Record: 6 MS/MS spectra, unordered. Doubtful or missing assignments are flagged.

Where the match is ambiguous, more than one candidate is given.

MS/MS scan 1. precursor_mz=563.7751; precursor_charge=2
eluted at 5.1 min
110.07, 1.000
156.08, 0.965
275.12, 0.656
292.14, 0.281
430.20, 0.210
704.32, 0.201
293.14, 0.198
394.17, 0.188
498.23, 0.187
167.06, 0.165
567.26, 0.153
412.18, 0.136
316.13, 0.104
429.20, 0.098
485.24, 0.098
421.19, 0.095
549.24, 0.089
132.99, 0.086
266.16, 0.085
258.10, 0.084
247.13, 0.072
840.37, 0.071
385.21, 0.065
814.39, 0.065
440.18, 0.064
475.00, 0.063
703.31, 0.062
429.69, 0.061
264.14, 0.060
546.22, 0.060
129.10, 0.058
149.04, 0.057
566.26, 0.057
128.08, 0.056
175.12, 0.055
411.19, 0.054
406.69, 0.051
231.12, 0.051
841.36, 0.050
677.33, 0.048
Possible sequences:
1. HHHHHHQR isolated at M+1 (confidence 0.90)
Modified residues: none
Cleavages seen: 4 of 7
Neutral mass: 1125.536 Da (M+1 peak)
Order not shown by the fragments: H5-Q7
What each peak is:
110.07	H immonium
275.12	b2
394.17	b3-H2O
412.18	b3
549.24	b4
247.13	a2
175.12	y1

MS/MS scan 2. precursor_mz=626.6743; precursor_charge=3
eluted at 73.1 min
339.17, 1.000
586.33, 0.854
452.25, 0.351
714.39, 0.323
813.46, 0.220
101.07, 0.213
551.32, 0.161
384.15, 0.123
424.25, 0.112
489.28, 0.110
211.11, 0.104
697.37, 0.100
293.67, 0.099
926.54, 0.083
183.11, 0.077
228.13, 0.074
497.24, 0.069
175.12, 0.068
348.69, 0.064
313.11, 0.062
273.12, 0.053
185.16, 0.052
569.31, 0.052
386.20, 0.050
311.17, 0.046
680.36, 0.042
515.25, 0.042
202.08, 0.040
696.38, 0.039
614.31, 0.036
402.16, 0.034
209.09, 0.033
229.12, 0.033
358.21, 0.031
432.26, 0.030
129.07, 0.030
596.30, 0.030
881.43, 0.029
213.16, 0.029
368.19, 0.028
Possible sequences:
1. SRPQKESHRKPDGISR (confidence 0.30)
Neutral mass: 1877.001 Da
What each peak is:
101.07	Q immonium
175.12	y1
696.38	y12-H2O^2
358.21	y3-NH3
432.26	y4

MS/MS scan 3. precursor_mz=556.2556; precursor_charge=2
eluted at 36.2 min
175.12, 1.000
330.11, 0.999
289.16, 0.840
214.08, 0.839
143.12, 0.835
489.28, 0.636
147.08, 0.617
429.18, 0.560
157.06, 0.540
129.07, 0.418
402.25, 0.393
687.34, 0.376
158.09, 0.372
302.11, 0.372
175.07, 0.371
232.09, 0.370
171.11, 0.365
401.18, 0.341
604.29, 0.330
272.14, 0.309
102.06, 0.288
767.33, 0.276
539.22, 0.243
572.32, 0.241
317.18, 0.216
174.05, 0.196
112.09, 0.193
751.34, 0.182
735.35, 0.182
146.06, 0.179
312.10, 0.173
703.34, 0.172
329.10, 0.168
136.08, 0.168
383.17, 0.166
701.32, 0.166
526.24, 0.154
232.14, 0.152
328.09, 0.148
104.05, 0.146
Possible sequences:
1. SSGIDM[+31.9898]SIGGR (confidence 0.85)
Modified residues: dioxidation on M6
Precursor error: -0.8 ppm
Cleavages seen: 8 of 10
Neutral mass: 1110.497 Da
Order not shown by the fragments: D5-M6
What each peak is:
175.12	y1
289.16	y3
214.08	b3-H2O
143.12	internal GI-CO
489.28	y5
147.08	a2
157.06	b2-H2O
402.25	y4
158.09	y1-NH3
175.07	b2
232.09	b3
171.11	internal GI
272.14	y3-NH3
767.33	y7
112.09	R-NH3 immonium
232.14	y2
104.05	M immonium

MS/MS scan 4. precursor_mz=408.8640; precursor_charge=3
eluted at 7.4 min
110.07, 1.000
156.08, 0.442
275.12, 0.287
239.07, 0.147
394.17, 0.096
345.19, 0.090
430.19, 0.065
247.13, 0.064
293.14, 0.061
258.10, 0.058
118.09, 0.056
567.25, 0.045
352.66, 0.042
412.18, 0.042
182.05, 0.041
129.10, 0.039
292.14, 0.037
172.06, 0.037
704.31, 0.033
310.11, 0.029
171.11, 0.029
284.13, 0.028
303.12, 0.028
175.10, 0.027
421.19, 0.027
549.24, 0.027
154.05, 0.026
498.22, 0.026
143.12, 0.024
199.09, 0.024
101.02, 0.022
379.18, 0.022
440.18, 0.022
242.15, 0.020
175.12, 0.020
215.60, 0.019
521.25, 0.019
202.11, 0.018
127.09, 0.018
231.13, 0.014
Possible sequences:
1. HHHHHQFSR isolated at M+2 (confidence 0.90)
Modified residues: none
Cleavages seen: 4 of 8
Neutral mass: 1223.570 Da (M+2 peak)
Order not shown by the fragments: H5-S8
What each peak is:
110.07	H immonium
275.12	b2
394.17	b3-H2O
247.13	a2
412.18	b3
549.24	b4
175.12	y1
521.25	a4

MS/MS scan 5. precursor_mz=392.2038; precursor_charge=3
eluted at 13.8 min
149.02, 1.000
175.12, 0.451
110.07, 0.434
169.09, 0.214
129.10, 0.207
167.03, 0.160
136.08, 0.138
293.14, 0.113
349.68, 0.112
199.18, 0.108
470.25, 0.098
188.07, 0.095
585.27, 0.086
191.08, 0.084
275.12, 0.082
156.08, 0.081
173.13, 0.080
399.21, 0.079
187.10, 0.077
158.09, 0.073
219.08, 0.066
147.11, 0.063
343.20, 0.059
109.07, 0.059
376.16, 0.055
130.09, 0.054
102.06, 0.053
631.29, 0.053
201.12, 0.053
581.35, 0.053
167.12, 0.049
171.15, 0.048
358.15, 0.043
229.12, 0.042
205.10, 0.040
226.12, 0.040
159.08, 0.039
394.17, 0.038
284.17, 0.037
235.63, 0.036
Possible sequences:
1. DKVVTSEMHK isolated at M+1 (confidence 0.75)
Neutral mass: 1173.590 Da (M+1 peak)
What each peak is:
110.07	H immonium
129.10	y1-H2O
147.11	y1
343.20	b3
130.09	y1-NH3
102.06	E immonium
631.29	y5
358.15	y6-NH3^2
226.12	b2-H2O
284.17	y2

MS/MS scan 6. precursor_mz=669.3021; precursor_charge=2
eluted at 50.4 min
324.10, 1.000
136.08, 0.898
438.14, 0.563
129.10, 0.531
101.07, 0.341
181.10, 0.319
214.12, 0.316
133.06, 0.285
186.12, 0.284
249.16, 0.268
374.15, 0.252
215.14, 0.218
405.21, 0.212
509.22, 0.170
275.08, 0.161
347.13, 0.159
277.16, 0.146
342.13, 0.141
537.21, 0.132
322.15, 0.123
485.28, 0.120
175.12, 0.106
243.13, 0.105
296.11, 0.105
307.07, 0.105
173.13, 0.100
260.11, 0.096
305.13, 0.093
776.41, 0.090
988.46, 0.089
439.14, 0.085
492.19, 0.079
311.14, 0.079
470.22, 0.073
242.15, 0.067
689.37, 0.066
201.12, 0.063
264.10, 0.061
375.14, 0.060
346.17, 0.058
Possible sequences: no reliable match
Neutral mass: 1336.590 Da

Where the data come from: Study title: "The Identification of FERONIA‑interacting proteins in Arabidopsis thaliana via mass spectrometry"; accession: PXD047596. This sample is of Arabidopsis thaliana origin. The study aims to identify proteins that interact with the receptor-like kinase FERONIA in Arabidopsis thaliana. Proteins were immunoprecipitated from FER-GFP transgenic plants and compared with a GFP control pull-down by mass spectrometry. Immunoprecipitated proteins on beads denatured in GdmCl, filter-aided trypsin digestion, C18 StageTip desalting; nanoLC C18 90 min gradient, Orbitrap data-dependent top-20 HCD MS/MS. Proteins were proteolysed with trypsin. Spectra were recorded on Q Exactive HF-X using HCD fragmentation.